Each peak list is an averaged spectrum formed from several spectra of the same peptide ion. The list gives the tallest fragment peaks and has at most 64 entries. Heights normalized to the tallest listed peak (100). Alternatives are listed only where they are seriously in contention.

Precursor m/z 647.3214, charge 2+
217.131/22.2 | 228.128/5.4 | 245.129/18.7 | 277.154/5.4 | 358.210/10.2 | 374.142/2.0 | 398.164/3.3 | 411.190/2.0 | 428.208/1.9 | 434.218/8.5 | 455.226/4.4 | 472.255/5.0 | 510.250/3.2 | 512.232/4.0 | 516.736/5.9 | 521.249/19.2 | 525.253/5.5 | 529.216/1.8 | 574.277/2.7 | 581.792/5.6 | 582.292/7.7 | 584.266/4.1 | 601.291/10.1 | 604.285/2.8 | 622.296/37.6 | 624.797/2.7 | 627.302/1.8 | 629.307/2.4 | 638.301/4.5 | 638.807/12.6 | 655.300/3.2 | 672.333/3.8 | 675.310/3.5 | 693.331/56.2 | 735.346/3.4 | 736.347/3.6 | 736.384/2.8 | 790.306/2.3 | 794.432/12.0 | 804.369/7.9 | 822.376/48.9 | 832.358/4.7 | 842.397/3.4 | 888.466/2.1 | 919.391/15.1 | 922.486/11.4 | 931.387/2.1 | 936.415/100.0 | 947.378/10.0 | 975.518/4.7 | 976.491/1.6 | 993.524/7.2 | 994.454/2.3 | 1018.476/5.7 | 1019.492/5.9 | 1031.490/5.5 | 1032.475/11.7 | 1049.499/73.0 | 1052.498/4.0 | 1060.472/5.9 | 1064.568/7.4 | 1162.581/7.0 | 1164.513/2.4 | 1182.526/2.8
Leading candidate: MLLNEATSTGEK (almost certain, 99%)
PTMs: none
Chemical formula: C53H92N14O21S
Cleavages seen: 9 of 11
Interpreted peaks:
217.131/22.2 = a(2) | 228.128/5.4 = LN internal | 245.129/18.7 = b(2) | 277.154/5.4 = none | 358.210/10.2 = b(3) | 374.142/2.0 = none | 398.164/3.3 = none | 411.190/2.0 = none | 428.208/1.9 = LNEA internal | 434.218/8.5 = y(4) | 455.226/4.4 = b(4)-NH3 | 472.255/5.0 = b(4) | 510.250/3.2 = none | 512.232/4.0 = none | 516.736/5.9 = y(10)-NH3++ | 521.249/19.2 = y(5) | 525.253/5.5 = y(10)++ | 529.216/1.8 = none | 574.277/2.7 = none | 581.792/5.6 = y(11)++ | 582.292/7.7 = y(11)++ 13C | 584.266/4.1 = b(5)-NH3 | 601.291/10.1 = b(5) | 604.285/2.8 = y(6)-H2O | 622.296/37.6 = y(6) | 624.797/2.7 = none | 627.302/1.8 = none | 629.307/2.4 = none | 638.301/4.5 = prec-H2O++ | 638.807/12.6 = prec-NH3++ | 655.300/3.2 = b(6)-NH3 | 672.333/3.8 = b(6) | 675.310/3.5 = none | 693.331/56.2 = y(7) | 735.346/3.4 = none | 736.347/3.6 = none | 736.384/2.8 = none | 790.306/2.3 = none | 794.432/12.0 = none | 804.369/7.9 = y(8)-H2O | 822.376/48.9 = y(8) | 832.358/4.7 = none | 842.397/3.4 = b(8)-H2O | 888.466/2.1 = none | 919.391/15.1 = y(9)-NH3 | 922.486/11.4 = none | 931.387/2.1 = none | 936.415/100.0 = y(9) | 947.378/10.0 = none | 975.518/4.7 = none | 976.491/1.6 = none | 993.524/7.2 = none | 994.454/2.3 = none | 1018.476/5.7 = b(10) | 1019.492/5.9 = b(10) 13C | 1031.490/5.5 = y(10)-H2O | 1032.475/11.7 = y(10)-NH3 | 1049.499/73.0 = y(10) | 1052.498/4.0 = none | 1060.472/5.9 = none | 1064.568/7.4 = none | 1162.581/7.0 = y(11) | 1164.513/2.4 = none | 1182.526/2.8 = none

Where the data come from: The sample material stems from Zea mays. The fragmentation method was CID.